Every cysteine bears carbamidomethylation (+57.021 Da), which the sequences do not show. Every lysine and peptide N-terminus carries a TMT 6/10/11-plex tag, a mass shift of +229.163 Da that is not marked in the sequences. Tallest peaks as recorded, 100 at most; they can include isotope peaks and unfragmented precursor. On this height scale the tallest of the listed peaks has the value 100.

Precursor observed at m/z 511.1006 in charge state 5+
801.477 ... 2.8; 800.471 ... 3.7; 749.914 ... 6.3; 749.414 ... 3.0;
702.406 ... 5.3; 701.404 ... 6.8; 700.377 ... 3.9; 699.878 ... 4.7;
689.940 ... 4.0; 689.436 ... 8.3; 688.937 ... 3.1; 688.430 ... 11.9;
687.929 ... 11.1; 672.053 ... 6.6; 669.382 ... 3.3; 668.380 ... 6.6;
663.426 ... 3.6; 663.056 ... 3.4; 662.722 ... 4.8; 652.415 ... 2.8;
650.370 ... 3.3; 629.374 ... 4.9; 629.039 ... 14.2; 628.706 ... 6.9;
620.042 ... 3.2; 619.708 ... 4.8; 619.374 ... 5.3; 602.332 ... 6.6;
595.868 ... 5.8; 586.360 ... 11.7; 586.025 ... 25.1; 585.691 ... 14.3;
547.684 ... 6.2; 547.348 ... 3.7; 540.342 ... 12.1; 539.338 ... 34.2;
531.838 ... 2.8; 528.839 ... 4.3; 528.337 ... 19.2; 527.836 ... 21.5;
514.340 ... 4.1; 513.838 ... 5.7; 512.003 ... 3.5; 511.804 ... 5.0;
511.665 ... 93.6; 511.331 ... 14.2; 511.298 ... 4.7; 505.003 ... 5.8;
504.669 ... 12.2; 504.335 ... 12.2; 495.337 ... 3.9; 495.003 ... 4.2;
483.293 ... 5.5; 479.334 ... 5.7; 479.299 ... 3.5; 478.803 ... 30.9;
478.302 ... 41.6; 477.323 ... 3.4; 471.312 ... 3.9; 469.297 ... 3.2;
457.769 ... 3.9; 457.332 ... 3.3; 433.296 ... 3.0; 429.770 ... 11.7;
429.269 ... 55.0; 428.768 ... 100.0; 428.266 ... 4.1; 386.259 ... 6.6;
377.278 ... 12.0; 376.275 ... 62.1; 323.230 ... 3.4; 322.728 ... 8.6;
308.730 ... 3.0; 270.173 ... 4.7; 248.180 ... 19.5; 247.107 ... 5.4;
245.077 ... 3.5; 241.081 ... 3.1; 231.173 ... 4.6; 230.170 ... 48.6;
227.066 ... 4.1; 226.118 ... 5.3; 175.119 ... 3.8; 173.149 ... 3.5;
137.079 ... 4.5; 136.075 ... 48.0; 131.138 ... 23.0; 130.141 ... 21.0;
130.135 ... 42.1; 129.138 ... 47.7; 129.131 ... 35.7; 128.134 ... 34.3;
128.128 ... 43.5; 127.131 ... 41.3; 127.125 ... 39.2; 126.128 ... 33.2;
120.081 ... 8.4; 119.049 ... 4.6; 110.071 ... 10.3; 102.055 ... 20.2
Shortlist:
* GKPDVVVKEDEEYK, 99%
Chemical formula: C104[13C]16H195N21[15N]4O34 | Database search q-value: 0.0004 | Neutral mass: 2550.467 Da | Order taken from the database: G1-K2, P3-D4
Fragment assignments:
428.768,b4++
376.275,y1
429.269,b4++ 13C
230.170,cleaved tag
136.075,immonium Y
129.138,reporter ion
128.128,reporter ion
130.135,reporter ion
478.302,b5++
127.131,reporter ion
127.125,reporter ion
129.131,reporter ion
128.134,reporter ion
539.338,y2
126.128,reporter ion
478.803,b5++ 13C
586.025,b10+++ 13C
131.138,reporter ion
527.836,b6++
130.141,reporter ion
102.055,immonium E
528.337,b6++ 13C
585.691,b10+++
629.039,b11+++ 13C
504.669,b8+++ 13C
504.335,b8+++
540.342,y2 13C
377.278,y1 13C
429.770,b4++ 13C2
586.360,b10+++ 13C2
322.728,b2++
628.706,b11+++
701.404,int(VKED)
668.380,y3
602.332,int(KED)
547.684,b9+++ 13C
505.003,b8+++ 13C2
702.406,int(VKED) 13C
629.374,b11+++ 13C2
270.173,y2++
699.878,y7++
231.173,cleaved tag 13C
137.079,immonium Y 13C
528.839,b6++ 13C2
227.066,int(ED-H2O)
700.377,y7++ 13C
547.348,b9+++
245.077,int(ED)
323.230,b2++ 13C
457.332,int(VK)
669.382,y3 13C
650.370,y3-H2O
469.297,b5-H2O++
749.414,y8++

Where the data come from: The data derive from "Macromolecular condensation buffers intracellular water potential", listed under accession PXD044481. The biological material was derived from Mus musculus. Protease: trypsin. Which instrument and fragmentation? Q Exactive and HCD.